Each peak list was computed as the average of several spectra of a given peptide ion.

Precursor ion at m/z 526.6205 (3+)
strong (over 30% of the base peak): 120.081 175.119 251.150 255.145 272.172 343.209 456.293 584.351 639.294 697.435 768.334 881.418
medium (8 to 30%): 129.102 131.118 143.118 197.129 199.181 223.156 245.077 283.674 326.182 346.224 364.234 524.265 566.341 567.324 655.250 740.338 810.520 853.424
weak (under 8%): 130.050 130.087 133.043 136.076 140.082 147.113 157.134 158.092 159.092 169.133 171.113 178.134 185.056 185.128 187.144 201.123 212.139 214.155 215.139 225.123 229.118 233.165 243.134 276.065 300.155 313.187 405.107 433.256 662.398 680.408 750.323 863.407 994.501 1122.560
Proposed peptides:
1) HLIC(cam)DEILQLAPR (confidence 0.99)
Mods: carbamidomethylation on C4
Chemical formula: C69H116N20O20S
Monoisotopic mass: 1576.8395 Da
Cleavages seen: 11 of 12
Peaks accounted for: 133.043: imm C(cam) | 157.134: internal-LA-CO | 158.092: y1-NH3 | 175.119: y1 | 185.128: internal-LA | 215.139: internal-EI-CO | 223.156: a2 | 225.123: internal-EI-H2O | 243.134: internal-EI | 245.077: internal-DE | 251.150: b2 | 255.145: y2-NH3 | 272.172: y2 | 276.065: internal-C(cam)D | 313.187: internal-QLA | 326.182: y3-NH3 | 343.209: y3 | 346.224: b3-H2O | 364.234: b3 | 405.107: internal-C(cam)DE | 456.293: y4 | 524.265: b4 | 567.324: y5-NH3 | 584.351: y5 | 639.294: b5 | 680.408: y6-NH3 | 697.435: y6 | 740.338: a6 | 750.323: b6-H2O | 768.334: b6 | 810.520: y7 | 853.424: a7 | 863.407: b7-H2O | 881.418: b7 | 994.501: b8 | 1122.560: b9

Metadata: Species: Escherichia coli. Fragmentation method: HCD.